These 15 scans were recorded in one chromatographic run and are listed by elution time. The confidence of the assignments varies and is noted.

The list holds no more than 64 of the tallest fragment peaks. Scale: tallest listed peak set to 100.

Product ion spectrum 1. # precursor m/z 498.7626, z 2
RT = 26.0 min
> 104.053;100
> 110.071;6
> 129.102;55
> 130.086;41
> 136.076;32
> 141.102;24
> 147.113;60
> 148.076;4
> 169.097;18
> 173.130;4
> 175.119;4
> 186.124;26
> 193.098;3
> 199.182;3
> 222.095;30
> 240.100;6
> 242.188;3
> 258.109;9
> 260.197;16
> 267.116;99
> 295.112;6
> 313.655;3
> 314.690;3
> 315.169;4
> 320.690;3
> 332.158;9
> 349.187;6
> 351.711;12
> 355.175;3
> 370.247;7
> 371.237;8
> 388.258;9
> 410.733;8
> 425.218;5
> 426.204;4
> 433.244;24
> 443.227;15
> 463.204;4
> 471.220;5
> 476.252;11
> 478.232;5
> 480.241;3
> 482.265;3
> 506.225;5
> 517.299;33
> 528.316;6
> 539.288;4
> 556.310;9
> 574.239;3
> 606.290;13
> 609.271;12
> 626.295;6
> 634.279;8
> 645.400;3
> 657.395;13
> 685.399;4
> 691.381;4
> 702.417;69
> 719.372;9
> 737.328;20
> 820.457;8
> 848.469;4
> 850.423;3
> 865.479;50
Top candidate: MYK(+57.02)EQIK
Reliability: 0.75
Ion assignments: 104.053 -> imm M | 129.102 -> y(1)-H2O | 130.086 -> y(1)-NH3 | 136.076 -> imm Y | 147.113 -> y(1) | 240.100 -> int. EQ-H2O | 242.188 -> y(2)-H2O | 258.109 -> int. EQ | 260.197 -> y(2) | 267.116 -> a(2) | 295.112 -> b(2) | 315.169 -> int. K(+57.02)E | 349.187 -> int. YK(+57.02) | 351.711 -> y(5)^2 | 370.247 -> y(3)-H2O | 388.258 -> y(3) | 425.218 -> int. K(+57.02)EQ-H2O | 433.244 -> y(6)^2 | 443.227 -> int. K(+57.02)EQ | 463.204 -> b(3)-NH3 | 478.232 -> int. YK(+57.02)E | 517.299 -> y(4) | 556.310 -> int. K(+57.02)EQI | 606.290 -> int. YK(+57.02)EQ | 609.271 -> b(4) | 702.417 -> y(5) | 737.328 -> b(5) | 850.423 -> b(6) | 865.479 -> y(6)

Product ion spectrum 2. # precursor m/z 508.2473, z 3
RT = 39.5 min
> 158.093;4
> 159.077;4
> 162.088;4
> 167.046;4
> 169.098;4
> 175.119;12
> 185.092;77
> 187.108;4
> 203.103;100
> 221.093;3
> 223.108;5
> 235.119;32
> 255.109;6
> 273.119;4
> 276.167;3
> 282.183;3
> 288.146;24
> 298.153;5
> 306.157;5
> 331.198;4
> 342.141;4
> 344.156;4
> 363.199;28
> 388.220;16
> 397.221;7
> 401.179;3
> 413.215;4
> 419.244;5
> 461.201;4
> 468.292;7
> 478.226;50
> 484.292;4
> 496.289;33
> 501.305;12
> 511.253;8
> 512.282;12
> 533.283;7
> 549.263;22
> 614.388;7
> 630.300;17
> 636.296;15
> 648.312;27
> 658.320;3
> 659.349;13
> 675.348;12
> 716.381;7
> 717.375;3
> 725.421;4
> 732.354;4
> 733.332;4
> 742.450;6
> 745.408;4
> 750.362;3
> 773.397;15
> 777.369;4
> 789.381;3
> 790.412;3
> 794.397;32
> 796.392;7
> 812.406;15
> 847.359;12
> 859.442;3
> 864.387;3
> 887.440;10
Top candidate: (+26.02)-DRVVYGGNSADSTR
Reliability: 0.70
Ion assignments: 158.093 -> y(1)-NH3 | 175.119 -> y(1) | 255.109 -> int. NSA-H2O | 273.119 -> int. NSA | 276.167 -> y(2) | 298.153 -> b(2) | 363.199 -> y(3) | 397.221 -> b(3) | 461.201 -> y(4)-NH3 | 468.292 -> a(4) | 478.226 -> y(4) | 496.289 -> b(4) | 549.263 -> y(5) | 636.296 -> y(6) | 659.349 -> b(5) | 716.381 -> b(6) | 773.397 -> b(7) | 847.359 -> y(9)-NH3 | 859.442 -> a(8) | 864.387 -> y(9) | 887.440 -> b(8)

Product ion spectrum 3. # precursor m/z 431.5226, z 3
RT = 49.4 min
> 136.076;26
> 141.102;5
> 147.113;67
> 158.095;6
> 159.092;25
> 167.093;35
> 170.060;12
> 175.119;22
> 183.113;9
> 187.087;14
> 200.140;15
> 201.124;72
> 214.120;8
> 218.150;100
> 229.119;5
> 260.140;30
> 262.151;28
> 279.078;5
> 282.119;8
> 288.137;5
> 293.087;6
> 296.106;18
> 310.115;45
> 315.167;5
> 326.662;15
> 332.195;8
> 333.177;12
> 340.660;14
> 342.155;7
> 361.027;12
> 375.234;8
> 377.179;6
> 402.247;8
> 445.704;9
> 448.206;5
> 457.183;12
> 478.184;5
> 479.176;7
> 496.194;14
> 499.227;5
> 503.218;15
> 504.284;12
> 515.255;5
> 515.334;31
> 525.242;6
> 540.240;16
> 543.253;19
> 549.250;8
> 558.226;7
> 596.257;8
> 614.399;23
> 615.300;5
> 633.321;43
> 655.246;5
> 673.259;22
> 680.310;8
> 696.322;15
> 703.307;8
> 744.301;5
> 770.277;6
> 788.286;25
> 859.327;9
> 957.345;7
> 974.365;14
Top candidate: TWDH(+57.02)FTDDAK
Reliability: 0.75
Ion assignments: 147.113 -> y(1) | 159.092 -> imm W | 167.093 -> y(3)^2 | 200.140 -> y(2)-H2O | 201.124 -> y(2)-NH3 | 218.150 -> y(2) | 260.140 -> a(2) | 282.119 -> int. DH(+57.02)-CO | 288.137 -> b(2) | 310.115 -> int. DH(+57.02) | 315.167 -> y(3)-H2O | 333.177 -> y(3) | 342.155 -> int. H(+57.02)F | 445.704 -> y(7)^2 | 448.206 -> y(4) | 457.183 -> int. DH(+57.02)F | 479.176 -> int. FTDD | 496.194 -> int. WDH(+57.02) | 503.218 -> y(8)^2 | 549.250 -> y(5) | 596.257 -> y(9)^2 | 696.322 -> y(6)

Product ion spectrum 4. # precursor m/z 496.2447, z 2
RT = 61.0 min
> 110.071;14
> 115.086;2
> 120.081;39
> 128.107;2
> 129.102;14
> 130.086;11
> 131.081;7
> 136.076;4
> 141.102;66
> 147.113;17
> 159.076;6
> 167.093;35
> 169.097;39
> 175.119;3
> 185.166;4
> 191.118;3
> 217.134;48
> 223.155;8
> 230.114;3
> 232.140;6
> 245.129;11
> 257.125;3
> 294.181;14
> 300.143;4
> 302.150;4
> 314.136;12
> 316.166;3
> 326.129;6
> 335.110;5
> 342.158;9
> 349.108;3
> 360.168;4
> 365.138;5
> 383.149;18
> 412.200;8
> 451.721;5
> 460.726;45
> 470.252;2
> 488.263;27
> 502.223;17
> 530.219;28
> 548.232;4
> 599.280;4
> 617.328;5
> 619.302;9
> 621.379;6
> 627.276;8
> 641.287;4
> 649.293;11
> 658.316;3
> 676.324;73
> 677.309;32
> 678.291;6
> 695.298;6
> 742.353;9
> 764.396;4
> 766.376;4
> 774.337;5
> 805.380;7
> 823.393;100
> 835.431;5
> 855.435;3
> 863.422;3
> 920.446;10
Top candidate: APFGMH(+57.02)FK
Reliability: 0.75
Ion assignments: 110.071 -> imm H | 120.081 -> imm F | 129.102 -> y(1)-H2O | 130.086 -> y(1)-NH3 | 141.102 -> a(2) | 147.113 -> y(1) | 169.097 -> b(2) | 217.134 -> int. PF-CO | 245.129 -> int. PF | 294.181 -> y(2) | 302.150 -> int. PFG | 316.166 -> b(3) | 326.129 -> int. MH(+57.02) | 342.158 -> int. H(+57.02)F | 383.149 -> int. GMH(+57.02) | 412.200 -> y(6)^2 | 460.726 -> y(7)^2 | 470.252 -> y(3)-H2O | 488.263 -> y(3) | 530.219 -> int. FGMH(+57.02) | 619.302 -> y(4) | 627.276 -> int. PFGMH(+57.02) | 676.324 -> y(5) | 774.337 -> int. PFGMH(+57.02)F | 823.393 -> y(6) | 920.446 -> y(7)

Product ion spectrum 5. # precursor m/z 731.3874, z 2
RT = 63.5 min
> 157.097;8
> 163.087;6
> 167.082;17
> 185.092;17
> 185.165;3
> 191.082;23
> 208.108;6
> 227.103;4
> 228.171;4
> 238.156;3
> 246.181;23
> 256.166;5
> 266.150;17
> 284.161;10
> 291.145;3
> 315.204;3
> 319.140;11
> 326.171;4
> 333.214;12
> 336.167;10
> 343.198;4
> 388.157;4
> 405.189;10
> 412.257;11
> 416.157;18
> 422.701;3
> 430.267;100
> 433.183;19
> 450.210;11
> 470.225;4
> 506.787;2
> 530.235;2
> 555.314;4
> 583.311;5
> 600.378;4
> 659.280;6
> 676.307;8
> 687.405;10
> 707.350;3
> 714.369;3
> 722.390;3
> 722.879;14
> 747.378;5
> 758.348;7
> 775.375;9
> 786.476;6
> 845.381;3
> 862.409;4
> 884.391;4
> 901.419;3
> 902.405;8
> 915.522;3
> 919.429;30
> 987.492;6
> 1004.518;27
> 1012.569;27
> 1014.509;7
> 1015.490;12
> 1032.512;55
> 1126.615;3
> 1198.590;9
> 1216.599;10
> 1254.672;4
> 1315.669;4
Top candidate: no confident match

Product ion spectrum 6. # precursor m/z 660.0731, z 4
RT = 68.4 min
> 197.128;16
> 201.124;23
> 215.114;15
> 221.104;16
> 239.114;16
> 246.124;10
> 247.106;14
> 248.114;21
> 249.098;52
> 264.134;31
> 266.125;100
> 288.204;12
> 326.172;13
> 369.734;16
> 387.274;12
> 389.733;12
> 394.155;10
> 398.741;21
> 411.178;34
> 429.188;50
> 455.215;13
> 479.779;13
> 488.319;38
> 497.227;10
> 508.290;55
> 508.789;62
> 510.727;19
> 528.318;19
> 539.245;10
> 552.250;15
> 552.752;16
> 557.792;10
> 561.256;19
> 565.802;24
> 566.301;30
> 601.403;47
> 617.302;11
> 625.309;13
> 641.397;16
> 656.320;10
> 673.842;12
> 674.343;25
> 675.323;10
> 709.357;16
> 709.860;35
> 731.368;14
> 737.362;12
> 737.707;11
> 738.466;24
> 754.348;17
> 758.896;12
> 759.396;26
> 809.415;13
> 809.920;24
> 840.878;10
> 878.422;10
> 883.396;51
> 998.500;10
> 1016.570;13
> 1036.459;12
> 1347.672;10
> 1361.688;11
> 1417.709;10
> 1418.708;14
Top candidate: no confident match

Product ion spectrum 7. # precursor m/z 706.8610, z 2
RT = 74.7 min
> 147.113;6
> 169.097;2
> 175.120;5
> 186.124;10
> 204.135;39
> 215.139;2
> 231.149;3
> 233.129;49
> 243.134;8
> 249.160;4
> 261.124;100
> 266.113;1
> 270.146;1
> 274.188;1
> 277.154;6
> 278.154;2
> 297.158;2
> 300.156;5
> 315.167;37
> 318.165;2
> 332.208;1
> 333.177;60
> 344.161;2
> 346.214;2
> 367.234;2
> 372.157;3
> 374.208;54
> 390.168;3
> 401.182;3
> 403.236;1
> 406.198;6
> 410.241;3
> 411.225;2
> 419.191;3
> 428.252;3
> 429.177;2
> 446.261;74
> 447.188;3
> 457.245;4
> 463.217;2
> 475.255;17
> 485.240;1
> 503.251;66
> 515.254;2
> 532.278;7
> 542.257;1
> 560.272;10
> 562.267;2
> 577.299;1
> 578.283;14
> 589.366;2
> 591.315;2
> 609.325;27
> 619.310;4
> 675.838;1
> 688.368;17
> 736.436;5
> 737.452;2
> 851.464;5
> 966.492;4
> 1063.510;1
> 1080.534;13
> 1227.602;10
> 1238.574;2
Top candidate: K(+57.02)FNDDFTLTVR
Reliability: 0.40
Ion assignments: 175.120 -> y(1) | 274.188 -> y(2) | 562.267 -> b(4) | 589.366 -> y(5) | 736.436 -> y(6) | 851.464 -> y(7) | 966.492 -> y(8) | 1063.510 -> y(9)-NH3 | 1080.534 -> y(9) | 1227.602 -> y(10)

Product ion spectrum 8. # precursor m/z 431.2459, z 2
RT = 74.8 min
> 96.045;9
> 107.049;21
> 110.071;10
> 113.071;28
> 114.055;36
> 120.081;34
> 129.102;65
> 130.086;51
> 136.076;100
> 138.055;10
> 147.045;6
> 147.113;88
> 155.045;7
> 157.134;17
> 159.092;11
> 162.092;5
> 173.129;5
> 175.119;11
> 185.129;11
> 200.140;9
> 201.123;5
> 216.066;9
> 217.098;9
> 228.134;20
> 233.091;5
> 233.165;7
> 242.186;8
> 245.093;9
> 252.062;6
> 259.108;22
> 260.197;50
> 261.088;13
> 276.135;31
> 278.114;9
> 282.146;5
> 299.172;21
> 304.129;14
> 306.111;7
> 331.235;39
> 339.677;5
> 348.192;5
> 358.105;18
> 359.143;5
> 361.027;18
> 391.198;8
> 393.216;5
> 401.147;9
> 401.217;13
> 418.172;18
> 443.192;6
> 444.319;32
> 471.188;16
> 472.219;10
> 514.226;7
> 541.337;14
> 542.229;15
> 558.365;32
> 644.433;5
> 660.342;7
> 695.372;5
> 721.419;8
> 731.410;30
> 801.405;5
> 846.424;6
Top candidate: (+26.02)-NYNLALK
Reliability: 0.85
Ion assignments: 113.071 -> a(1) | 129.102 -> y(1)-H2O | 130.086 -> y(1)-NH3 | 136.076 -> imm Y | 147.113 -> y(1) | 157.134 -> int. LA-CO | 185.129 -> int. LA | 200.140 -> int. NL-CO | 228.134 -> int. NL | 242.186 -> y(2)-H2O | 260.197 -> y(2) | 276.135 -> a(2) | 278.114 -> int. YN | 299.172 -> int. NLA | 304.129 -> b(2) | 331.235 -> y(3) | 391.198 -> int. YNL | 401.147 -> b(3)-NH3 | 418.172 -> b(3) | 444.319 -> y(4) | 514.226 -> b(4)-NH3 | 541.337 -> y(5)-NH3 | 558.365 -> y(5) | 721.419 -> y(6)

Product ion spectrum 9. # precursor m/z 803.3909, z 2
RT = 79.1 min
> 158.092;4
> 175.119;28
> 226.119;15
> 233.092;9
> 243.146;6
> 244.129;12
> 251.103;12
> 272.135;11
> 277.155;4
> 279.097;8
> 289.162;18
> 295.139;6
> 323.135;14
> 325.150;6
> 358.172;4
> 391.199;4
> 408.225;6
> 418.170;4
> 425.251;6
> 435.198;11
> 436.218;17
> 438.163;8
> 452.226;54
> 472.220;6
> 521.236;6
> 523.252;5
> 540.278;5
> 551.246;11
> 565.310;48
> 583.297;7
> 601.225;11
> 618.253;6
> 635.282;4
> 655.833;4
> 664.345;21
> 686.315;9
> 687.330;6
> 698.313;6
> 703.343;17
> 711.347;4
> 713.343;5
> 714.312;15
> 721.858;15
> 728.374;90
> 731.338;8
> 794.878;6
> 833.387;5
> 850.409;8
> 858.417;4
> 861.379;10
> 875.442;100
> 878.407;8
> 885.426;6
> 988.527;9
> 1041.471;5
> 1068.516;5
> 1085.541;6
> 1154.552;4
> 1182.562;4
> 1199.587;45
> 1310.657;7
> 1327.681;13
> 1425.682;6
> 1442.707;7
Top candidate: YDKD(-18.01)NLFYIYNR
Reliability: 0.90
Ion assignments: 158.092 -> y(1)-NH3 | 175.119 -> y(1) | 226.119 -> int. KD(-18.01) | 244.129 -> int. DK | 251.103 -> a(2) | 272.135 -> y(2)-NH3 | 277.155 -> int. YI | 279.097 -> b(2) | 289.162 -> y(2) | 325.150 -> int. D(-18.01)NL | 391.199 -> int. IYN | 435.198 -> y(3)-NH3 | 452.226 -> y(3) | 472.220 -> int. D(-18.01)NLF | 521.236 -> b(8)^2 | 565.310 -> y(4) | 601.225 -> b(5)-NH3 | 618.253 -> b(5) | 655.833 -> y(10)-NH3^2 | 664.345 -> y(10)^2 | 703.343 -> a(6) | 711.347 -> y(5)-NH3 | 713.343 -> y(11)-NH3^2 | 714.312 -> b(6)-NH3 | 721.858 -> y(11)^2 | 728.374 -> y(5) | 731.338 -> b(6) | 794.878 -> prec-NH3^2 | 850.409 -> a(7) | 858.417 -> y(6)-NH3 | 861.379 -> b(7)-NH3 | 875.442 -> y(6) | 878.407 -> b(7) | 988.527 -> y(7) | 1041.471 -> b(8) | 1085.541 -> y(8)-NH3 | 1154.552 -> b(9) | 1182.562 -> y(9)-NH3 | 1199.587 -> y(9) | 1310.657 -> y(10)-NH3 | 1327.681 -> y(10) | 1425.682 -> y(11)-NH3 | 1442.707 -> y(11)

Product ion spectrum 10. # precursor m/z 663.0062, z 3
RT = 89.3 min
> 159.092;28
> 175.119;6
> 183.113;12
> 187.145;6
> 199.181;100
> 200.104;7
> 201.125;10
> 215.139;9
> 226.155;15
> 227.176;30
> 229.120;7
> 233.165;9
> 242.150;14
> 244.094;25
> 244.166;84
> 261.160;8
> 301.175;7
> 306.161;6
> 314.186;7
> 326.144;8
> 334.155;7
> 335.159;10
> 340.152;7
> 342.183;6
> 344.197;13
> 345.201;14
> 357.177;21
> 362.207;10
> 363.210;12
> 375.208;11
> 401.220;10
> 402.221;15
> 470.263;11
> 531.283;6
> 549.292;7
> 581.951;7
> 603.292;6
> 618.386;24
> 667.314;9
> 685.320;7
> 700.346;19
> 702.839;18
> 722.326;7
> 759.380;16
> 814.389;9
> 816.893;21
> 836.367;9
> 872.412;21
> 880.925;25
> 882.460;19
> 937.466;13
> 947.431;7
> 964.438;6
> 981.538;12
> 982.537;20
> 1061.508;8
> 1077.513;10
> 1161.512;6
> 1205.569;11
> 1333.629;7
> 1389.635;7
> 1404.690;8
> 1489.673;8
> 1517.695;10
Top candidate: unidentified

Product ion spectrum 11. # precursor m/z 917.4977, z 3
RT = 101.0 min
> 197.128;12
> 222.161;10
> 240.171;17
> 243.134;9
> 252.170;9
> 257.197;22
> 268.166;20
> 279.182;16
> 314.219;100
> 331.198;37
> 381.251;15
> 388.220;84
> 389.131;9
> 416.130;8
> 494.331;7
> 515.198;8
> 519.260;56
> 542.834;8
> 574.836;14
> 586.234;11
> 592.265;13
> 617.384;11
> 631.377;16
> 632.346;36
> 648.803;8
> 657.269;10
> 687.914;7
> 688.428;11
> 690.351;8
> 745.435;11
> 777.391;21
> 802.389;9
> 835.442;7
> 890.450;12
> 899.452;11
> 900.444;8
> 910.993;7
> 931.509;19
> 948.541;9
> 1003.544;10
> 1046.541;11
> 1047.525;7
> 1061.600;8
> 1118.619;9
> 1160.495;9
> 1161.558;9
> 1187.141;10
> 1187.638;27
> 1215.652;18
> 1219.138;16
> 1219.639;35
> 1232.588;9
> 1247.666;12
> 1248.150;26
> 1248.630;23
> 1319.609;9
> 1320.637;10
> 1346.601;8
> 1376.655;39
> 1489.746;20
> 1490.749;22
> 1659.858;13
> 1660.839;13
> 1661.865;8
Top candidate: KKPVALLM(+15.99)H(+57.02)GLLGSADDWLLMGPSK
Reliability: 0.30
Lower-ranked matches: KK(+57.02)PVALLM(+15.99)HGLLGSADDWLLMGPSK - 0.20; K(+57.02)KPVALLM(+15.99)HGLLGSADDWLLMGPSK - 0.15
The doubt is over which residue is modified.
Ion assignments for the leading candidate: 197.128 -> int. PV | 240.171 -> b(2)-NH3 | 257.197 -> b(2) | 268.166 -> int. PVA | 331.198 -> y(3) | 381.251 -> int. PVAL | 388.220 -> y(4) | 389.131 -> int. SADD | 494.331 -> int. PVALL | 519.260 -> y(5) | 574.836 -> b(10)^2 | 631.377 -> b(11)^2 | 632.346 -> y(6) | 687.914 -> b(12)^2 | 745.435 -> y(7) | 931.509 -> y(8) | 1003.544 -> b(18)^2 | 1046.541 -> y(9) | 1161.558 -> y(10) | 1215.652 -> y(23)-CH4SO^2 | 1232.588 -> y(11) | 1247.666 -> y(23)^2 | 1319.609 -> y(12) | 1376.655 -> y(13) | 1489.746 -> y(14) | 1490.749 -> y(14) M+1 | 1659.858 -> y(16)

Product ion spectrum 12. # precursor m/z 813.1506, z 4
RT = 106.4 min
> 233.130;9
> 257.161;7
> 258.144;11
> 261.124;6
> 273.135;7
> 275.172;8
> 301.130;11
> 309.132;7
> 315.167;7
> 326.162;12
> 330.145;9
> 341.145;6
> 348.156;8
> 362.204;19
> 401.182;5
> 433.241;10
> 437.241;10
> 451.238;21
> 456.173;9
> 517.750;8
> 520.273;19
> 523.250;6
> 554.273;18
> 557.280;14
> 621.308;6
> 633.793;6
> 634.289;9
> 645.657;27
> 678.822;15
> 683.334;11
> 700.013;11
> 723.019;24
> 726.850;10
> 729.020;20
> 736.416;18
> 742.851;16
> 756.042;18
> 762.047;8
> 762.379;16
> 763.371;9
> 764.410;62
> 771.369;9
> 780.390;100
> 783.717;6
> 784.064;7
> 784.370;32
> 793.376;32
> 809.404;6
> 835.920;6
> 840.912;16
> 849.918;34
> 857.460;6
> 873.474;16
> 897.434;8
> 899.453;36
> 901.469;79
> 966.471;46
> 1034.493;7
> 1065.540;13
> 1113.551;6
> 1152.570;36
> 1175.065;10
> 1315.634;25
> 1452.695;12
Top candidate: FRVEPLHPDQDQTLVHYSVWPYSASQK + a sodium ion in place of a proton (+21.982 Da) (site open)
Reliability: 0.90
Ion assignments: 233.130 -> int. PY-CO | 257.161 -> y(2)-H2O | 258.144 -> y(2)-NH3 | 261.124 -> int. PY | 273.135 -> int. HY-CO | 275.172 -> y(2) | 301.130 -> int. HY | 326.162 -> b(5)^2 | 330.145 -> int. VE(+21.98)P-H2O | 341.145 -> int. PDQ | 348.156 -> int. VE(+21.98)P | 362.204 -> y(3) | 433.241 -> y(4) | 451.238 -> b(7)^2 | 456.173 -> int. PDQD | 520.273 -> y(5) | 554.273 -> b(4) | 557.280 -> b(9)^2 | 621.308 -> b(10)^2 | 634.289 -> int. PYSASQ | 645.657 -> b(16)^3 | 678.822 -> b(11)^2 | 683.334 -> y(6) | 700.013 -> b(17)^3 | 726.850 -> y(12)^2 | 729.020 -> b(18)^3 | 736.416 -> a(6) | 742.851 -> b(12)^2 | 762.047 -> b(19)^3 | 762.379 -> y(7)-H2O | 763.371 -> y(7)-NH3 | 764.410 -> b(6) | 780.390 -> y(7) | 783.717 -> y(20)^3 | 784.370 -> b(13)-H2O^2 | 793.376 -> b(13)^2 | 840.912 -> b(14)-H2O^2 | 849.918 -> b(14)^2 | 873.474 -> a(7) | 899.453 -> b(15)^2 | 901.469 -> b(7) | 966.471 -> y(8) | 1065.540 -> y(9) | 1113.551 -> b(9) | 1152.570 -> y(10) | 1175.065 -> y(20)^2 | 1315.634 -> y(11) | 1452.695 -> y(12)

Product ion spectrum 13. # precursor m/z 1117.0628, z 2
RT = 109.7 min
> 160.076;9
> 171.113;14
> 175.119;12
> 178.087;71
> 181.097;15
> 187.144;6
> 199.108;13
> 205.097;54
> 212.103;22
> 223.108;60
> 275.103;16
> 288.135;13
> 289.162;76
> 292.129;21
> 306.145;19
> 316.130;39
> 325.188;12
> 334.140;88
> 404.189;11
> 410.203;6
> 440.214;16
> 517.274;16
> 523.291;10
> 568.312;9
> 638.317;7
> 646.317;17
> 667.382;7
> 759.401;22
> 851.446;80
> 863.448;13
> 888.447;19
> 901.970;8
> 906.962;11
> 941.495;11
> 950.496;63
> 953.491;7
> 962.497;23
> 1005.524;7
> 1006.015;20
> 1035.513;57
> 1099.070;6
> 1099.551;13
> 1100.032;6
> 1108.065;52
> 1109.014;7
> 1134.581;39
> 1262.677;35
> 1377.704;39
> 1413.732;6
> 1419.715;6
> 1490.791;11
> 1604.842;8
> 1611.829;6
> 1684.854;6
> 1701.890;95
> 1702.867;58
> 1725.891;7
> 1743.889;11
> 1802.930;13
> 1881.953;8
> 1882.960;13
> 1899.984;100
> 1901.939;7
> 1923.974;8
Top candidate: (+42.01)-YQPTPNIDKVFEIEIDGGR
Reliability: 0.85
Ion assignments: 171.113 -> int. PT-CO | 175.119 -> y(1) | 178.087 -> a(1) | 181.097 -> int. PT-H2O | 199.108 -> int. PT | 212.103 -> int. PN | 289.162 -> y(3) | 306.145 -> a(2) | 316.130 -> b(2)-H2O | 325.188 -> int. PNI | 334.140 -> b(2) | 404.189 -> y(4) | 410.203 -> int. PTPN | 440.214 -> int. PNID | 517.274 -> y(5) | 523.291 -> int. PTPNI | 568.312 -> int. PNIDK | 638.317 -> int. PTPNID | 646.317 -> y(6) | 667.382 -> int. PNIDKV | 759.401 -> y(7) | 851.446 -> y(15)^2 | 888.447 -> y(8) | 901.970 -> y(16)^2 | 906.962 -> b(15)-NH3^2 | 941.495 -> y(17)-H2O^2 | 950.496 -> y(17)^2 | 1005.524 -> y(18)-H2O^2 | 1006.015 -> y(18)-NH3^2 | 1035.513 -> y(9) | 1099.551 -> b(9) | 1108.065 -> prec-H2O^2 | 1134.581 -> y(10) | 1262.677 -> y(11) | 1377.704 -> y(12) | 1490.791 -> y(13) | 1604.842 -> y(14) | 1684.854 -> y(15)-NH3 | 1701.890 -> y(15) | 1802.930 -> y(16) | 1882.960 -> y(17)-NH3 | 1899.984 -> y(17)

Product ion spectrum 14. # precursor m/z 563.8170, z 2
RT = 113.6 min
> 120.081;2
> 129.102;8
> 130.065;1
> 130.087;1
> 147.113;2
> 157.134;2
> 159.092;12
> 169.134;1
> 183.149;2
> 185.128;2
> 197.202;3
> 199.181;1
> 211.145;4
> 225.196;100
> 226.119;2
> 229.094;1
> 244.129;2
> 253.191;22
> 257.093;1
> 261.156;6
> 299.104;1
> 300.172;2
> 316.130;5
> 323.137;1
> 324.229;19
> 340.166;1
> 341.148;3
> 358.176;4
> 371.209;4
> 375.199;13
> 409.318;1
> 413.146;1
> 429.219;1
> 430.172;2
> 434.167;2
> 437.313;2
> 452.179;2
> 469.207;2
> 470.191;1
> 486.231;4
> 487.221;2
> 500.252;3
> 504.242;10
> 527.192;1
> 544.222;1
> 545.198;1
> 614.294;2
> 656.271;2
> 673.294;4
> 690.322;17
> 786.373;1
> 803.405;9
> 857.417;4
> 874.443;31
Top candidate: (+26.02)-LIALWENNK
Reliability: 0.85
Ion assignments: 129.102 -> y(1)-H2O | 130.087 -> y(1)-NH3 | 147.113 -> y(1) | 157.134 -> int. IA-CO | 159.092 -> imm W | 185.128 -> int. IA | 225.196 -> a(2) | 229.094 -> int. NN | 244.129 -> y(2)-NH3 | 253.191 -> b(2) | 261.156 -> y(2) | 300.172 -> int. LW | 316.130 -> int. WE | 324.229 -> b(3) | 358.176 -> y(3)-NH3 | 371.209 -> int. ALW | 375.199 -> y(3) | 409.318 -> a(4) | 430.172 -> int. WEN | 437.313 -> b(4) | 486.231 -> y(4)-H2O | 500.252 -> int. ALWE | 504.242 -> y(4) | 673.294 -> y(5)-NH3 | 690.322 -> y(5) | 786.373 -> y(6)-NH3 | 803.405 -> y(6) | 857.417 -> y(7)-NH3 | 874.443 -> y(7)

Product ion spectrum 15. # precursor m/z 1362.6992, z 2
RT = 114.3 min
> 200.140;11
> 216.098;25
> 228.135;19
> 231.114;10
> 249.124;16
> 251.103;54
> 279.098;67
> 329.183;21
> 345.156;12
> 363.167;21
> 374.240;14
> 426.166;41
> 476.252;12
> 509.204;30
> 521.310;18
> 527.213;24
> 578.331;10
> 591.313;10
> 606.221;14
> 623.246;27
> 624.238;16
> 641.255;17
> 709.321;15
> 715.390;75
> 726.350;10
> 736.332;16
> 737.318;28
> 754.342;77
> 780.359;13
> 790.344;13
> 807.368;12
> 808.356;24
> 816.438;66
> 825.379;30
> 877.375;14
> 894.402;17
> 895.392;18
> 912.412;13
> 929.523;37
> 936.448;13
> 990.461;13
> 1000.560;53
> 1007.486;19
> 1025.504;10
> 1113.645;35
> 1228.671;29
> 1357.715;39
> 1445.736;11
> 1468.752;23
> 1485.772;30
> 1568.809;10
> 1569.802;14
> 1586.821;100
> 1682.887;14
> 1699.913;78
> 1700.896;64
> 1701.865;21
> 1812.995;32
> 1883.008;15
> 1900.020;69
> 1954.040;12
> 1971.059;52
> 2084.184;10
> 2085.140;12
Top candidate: DYFTNLASLLTQEDIALTH(+57.02)FNLK
Reliability: 0.75
Ion assignments: 200.140 -> int. NL-CO | 216.098 -> int. TN | 228.135 -> int. NL | 231.114 -> int. FT-H2O | 249.124 -> int. FT | 251.103 -> a(2) | 279.098 -> b(2) | 329.183 -> int. TNL | 345.156 -> int. FTN-H2O | 363.167 -> int. FTN | 374.240 -> y(3) | 426.166 -> b(3) | 476.252 -> int. FTNL | 509.204 -> b(4)-H2O | 521.310 -> y(4) | 527.213 -> b(4) | 623.246 -> b(5)-H2O | 624.238 -> b(5)-NH3 | 641.255 -> b(5) | 715.390 -> y(5) | 726.350 -> a(6) | 736.332 -> b(6)-H2O | 737.318 -> b(6)-NH3 | 754.342 -> b(6) | 807.368 -> b(7)-H2O | 808.356 -> b(7)-NH3 | 816.438 -> y(6) | 825.379 -> b(7) | 894.402 -> b(8)-H2O | 895.392 -> b(8)-NH3 | 912.412 -> b(8) | 929.523 -> y(7) | 1000.560 -> y(8) | 1007.486 -> b(9)-H2O | 1025.504 -> b(9) | 1113.645 -> y(9) | 1228.671 -> y(10) | 1357.715 -> y(11) | 1468.752 -> y(12)-NH3 | 1485.772 -> y(12) | 1568.809 -> y(13)-H2O | 1569.802 -> y(13)-NH3 | 1586.821 -> y(13) | 1682.887 -> y(14)-NH3 | 1699.913 -> y(14) | 1812.995 -> y(15) | 1883.008 -> y(16)-NH3 | 1900.020 -> y(16) | 1954.040 -> y(17)-NH3 | 1971.059 -> y(17)

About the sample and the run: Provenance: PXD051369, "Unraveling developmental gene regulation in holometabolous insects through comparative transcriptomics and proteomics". Organism(s): Bombyx mori. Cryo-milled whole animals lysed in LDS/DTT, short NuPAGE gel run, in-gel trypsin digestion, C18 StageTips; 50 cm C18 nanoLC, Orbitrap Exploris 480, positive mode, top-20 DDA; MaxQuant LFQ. Conditions of this sample: material: whole animal; time: egg, freshly laid (white); stage: egg. Protease: trypsin. Instrument used: Orbitrap Exploris 480. Fragmentation used: HCD.